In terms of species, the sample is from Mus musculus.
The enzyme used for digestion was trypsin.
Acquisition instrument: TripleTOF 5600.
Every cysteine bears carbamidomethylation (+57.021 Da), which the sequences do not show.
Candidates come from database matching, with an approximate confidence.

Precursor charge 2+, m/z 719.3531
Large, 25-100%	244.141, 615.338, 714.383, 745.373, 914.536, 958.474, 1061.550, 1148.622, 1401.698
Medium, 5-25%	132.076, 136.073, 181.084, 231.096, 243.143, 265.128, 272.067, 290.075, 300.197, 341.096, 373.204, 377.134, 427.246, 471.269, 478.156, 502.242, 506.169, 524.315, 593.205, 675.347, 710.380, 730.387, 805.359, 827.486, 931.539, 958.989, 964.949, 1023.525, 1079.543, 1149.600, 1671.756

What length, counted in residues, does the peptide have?
It has 12 residues.

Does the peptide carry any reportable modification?
Modifications to report: none.

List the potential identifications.
ECSFSLVLEEPK
Match probability: 0.99

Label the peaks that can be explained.
y3+ = 373.20; y4+ = 502.24; y5+ = 615.34; y7+ = 827.49; y8+ = 914.54; y10+ = 1148.62; b2+ = 290.08; b2-H2O+ = 272.07; b4-H2O+ = 506.17; b5-H2O+ = 593.21; b7-H2O+ = 805.36

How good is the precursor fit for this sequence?
The computed m/z is 719.3501; the error is therefore +4.1 ppm.